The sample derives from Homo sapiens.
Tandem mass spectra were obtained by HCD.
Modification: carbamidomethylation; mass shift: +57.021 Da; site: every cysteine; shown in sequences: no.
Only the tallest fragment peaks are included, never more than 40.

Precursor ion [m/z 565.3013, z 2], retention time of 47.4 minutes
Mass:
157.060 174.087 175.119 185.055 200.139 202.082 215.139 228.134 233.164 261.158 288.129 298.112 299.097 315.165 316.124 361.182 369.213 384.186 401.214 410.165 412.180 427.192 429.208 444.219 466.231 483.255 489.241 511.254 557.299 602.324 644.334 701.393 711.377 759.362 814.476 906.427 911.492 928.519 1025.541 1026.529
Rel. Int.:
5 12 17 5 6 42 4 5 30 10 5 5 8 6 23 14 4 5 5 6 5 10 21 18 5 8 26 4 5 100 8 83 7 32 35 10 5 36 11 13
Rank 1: NSNLVLQADR (very strong, 99%)
Modifications: none; Calculated monoisotopic mass: 1128.5887 Da; Share of listed intensity explained: 71%; Protein: U5 small nuclear ribonucleoprotein 200 kDa helicase (SNRNP200, O75643); Residues: 16-25; Taxon: Homo sapiens; Measured neutral mass: 1128.588 Da; Residues the ladder does not order: N1-S2, A8-D9
Peak identities: 602.324 (y5+) | 701.393 (y6+) | 202.082 (b2+) | 928.519 (y8+) | 814.476 (y7+) | 489.241 (y4+) | 316.124 (b3+) | 429.208 (b4+) | 175.119 (y1+) | 361.182 (y3+) | 174.087 (a2+) | 299.097 (b3-NH3+) | 315.165 (int. SNL) | 200.139 (int. NL-CO) | 298.112 (b3-H2O+) | 412.180 (b4-NH3+) | 401.214 (a4+) | 911.492 (y8-NH3+) | 228.134 (int. NL) | 288.129 (a3+) | 185.055 (b2-NH3+) | 511.254 (b5-NH3+)